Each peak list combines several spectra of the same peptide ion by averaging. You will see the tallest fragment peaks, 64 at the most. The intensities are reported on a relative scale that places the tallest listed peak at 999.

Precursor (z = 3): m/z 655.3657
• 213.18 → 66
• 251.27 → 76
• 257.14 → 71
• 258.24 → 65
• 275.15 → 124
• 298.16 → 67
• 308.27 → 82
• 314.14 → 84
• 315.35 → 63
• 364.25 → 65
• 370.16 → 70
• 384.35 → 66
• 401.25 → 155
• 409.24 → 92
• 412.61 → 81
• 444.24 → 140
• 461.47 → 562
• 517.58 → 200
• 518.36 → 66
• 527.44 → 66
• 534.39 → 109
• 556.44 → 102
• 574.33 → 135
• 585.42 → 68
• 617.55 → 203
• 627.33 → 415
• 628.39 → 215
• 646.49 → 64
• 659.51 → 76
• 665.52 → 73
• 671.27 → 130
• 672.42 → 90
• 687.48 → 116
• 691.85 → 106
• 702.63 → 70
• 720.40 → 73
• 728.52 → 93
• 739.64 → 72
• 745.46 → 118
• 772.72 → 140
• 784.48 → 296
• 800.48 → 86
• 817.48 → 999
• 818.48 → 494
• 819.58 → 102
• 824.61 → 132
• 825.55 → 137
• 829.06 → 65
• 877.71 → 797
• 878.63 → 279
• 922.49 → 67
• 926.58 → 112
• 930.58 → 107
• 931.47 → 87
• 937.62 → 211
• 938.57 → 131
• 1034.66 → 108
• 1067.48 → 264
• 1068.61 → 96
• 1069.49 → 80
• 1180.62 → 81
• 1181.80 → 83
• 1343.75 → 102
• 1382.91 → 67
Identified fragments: y_2 +QK = 275.15 | y_5 +WC(cam)V = 720.40 | y_6 +P = 817.48 | y_6^2 = 409.24 | y_7 +I = 930.58 | y_8 +H = 1067.48 | y_9 +I = 1180.62 | y_10 +Y = 1343.75 | y_12^2 +SL = 772.72 | y_13^2 +L = 829.06 | y_14^2 +P = 877.71 | y_14^3 = 585.42 | b_3 +LPP = 308.27 | b_7 = 784.48 | b_9 +IH = 1034.66 | b_10^2 +I = 574.33 | y_2-H2O = 257.14 | y_6-NH3 = 800.48 | y_4 or y_8^2 = 534.39 | y_6 isotope = 818.48 | y_8 isotope = 1068.61
Candidates, best first:
* LPPLSLYIHIPWC(cam)VQK - 99%
Mods: carbamidomethylation on C13 | Molecular formula: C95H146N22O21S | Bonds covered: 10 of 15 | From protein: Heme chaperone HemW (hemW, P52062) | Residues: 4-19 | Protein's organism: Escherichia coli

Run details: Taxon: Escherichia coli. Fragmentation by HCD. MS2 resolution: low (0.5 m/z tolerance).